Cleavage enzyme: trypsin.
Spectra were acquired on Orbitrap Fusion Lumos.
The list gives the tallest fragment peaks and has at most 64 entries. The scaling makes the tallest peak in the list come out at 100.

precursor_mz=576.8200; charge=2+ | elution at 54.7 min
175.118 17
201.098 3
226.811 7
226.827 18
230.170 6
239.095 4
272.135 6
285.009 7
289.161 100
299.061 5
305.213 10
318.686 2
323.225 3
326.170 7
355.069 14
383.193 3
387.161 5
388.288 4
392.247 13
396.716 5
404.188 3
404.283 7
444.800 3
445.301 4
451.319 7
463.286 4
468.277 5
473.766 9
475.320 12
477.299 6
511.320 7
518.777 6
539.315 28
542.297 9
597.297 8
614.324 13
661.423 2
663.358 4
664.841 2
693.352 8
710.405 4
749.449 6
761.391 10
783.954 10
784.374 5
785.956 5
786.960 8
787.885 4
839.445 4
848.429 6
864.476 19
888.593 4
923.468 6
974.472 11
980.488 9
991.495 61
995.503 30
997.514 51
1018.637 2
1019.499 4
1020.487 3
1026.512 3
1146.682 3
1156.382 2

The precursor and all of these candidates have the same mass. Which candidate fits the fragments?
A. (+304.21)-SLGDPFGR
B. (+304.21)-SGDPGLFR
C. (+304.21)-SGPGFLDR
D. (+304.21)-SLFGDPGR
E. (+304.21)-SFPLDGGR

Answer: E
Per candidate, the matched b and y ions number 3 for A, 3 for B, 3 for C, 3 for D and 9 for E.

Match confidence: probable, 95%
Marked peaks: 175.118: y(1); 289.161: y(3); 404.188: y(4); 614.324: y(6); 761.391: y(7); 392.247: b(1); 539.315: b(2); 749.449: b(4); 864.476: b(5); 272.135: y(3)-NH3; 387.161: y(4)-NH3; 597.297: y(6)-NH3; 511.320: a(2); 326.170: int PLD; 383.193: int PLDG; 305.213: cleaved tag
Probable second peptide in the scan: (+304.21)-YIEEPIK(+304.21)AR, 3+, precursor 576.35. Ions: 710.405: b(3); 839.445: b(4); 888.593: y(5); 1146.682: y(7)